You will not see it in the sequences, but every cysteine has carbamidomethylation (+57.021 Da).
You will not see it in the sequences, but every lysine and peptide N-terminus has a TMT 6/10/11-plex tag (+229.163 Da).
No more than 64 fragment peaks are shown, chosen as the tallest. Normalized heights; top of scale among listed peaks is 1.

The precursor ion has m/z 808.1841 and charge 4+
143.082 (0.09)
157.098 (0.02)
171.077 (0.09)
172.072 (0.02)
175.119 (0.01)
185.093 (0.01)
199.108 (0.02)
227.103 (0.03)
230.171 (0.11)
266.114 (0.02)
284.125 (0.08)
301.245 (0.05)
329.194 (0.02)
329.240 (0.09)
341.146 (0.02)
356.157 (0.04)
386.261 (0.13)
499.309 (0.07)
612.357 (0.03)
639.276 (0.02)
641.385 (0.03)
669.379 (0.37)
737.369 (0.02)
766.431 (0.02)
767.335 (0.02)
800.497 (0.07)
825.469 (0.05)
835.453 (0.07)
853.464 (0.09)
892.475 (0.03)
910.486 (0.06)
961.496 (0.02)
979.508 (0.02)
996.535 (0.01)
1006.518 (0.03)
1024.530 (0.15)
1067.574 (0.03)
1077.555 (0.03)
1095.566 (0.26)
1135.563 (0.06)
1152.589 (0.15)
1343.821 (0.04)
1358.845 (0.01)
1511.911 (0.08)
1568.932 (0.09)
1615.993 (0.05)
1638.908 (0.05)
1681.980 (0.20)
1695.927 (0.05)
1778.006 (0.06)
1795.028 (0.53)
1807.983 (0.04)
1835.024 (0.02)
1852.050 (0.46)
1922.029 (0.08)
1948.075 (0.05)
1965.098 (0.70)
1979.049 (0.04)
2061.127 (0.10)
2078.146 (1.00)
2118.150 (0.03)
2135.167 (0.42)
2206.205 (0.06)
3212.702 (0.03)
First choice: VGP(ox)P(ox)GPSGNAGP(ox)P(ox)GP(ox)P(ox)GPAGKEGGKGPR [0.90]
Mods: oxidation on P3, oxidation on P4, oxidation on P12, oxidation on P13, oxidation on P15 and oxidation on P16
Precursor mass error: -0.7 ppm
Matched intensity: 93%
Backbone bonds with an ion: 21 of 27
Measured neutral mass: 3228.707 Da
Annotated peaks: 143.082 internal GP(ox)-CO | 157.098 internal PS-CO | 171.077 internal GP(ox) | 172.072 internal GN | 175.119 y1 | 185.093 internal PS | 199.108 internal P(ox)P(ox)-CO | 227.103 internal P(ox)P(ox) | 230.171 tag ion | 284.125 internal GP(ox)P(ox) | 301.245 a1 | 329.194 y3 | 329.240 b1 | 341.146 internal GP(ox)P(ox)G | 356.157 internal PSGN | 386.261 b2 | 499.309 b3 | 612.357 b4 | 641.385 a5 | 669.379 b5 | 766.431 b6 | 800.497 y6 | 825.469 a7 | 835.453 b7-H2O | 853.464 b7 | 892.475 b8-H2O | 910.486 b8 | 996.535 a9 | 1006.518 b9-H2O | 1024.530 b9 | 1067.574 a10 | 1077.555 b10-H2O | 1095.566 b10 | 1135.563 b11-NH3 | 1152.589 b11 | 1343.821 y9 | 1511.911 y11 | 1568.932 y12 | 1681.980 y13 | 1778.006 y14-NH3 | 1795.028 y14 | 1835.024 y15-NH3 | 1852.050 y15 | 1948.075 y16-NH3 | 1965.098 y16 | 2061.127 y17-NH3 | 2078.146 y17 | 2118.150 y18-NH3 | 2135.167 y18 | 2206.205 y19

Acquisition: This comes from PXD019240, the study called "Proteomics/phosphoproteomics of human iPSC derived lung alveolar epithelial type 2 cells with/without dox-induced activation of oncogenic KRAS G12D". The sample was prepared from Homo sapiens. The protein sample was treated with trypsin for digestion. Instrument: Q Exactive HF-X. These are deconvoluted peaks, so an ion of higher charge, the precursor included, can appear at its 1+ m/z.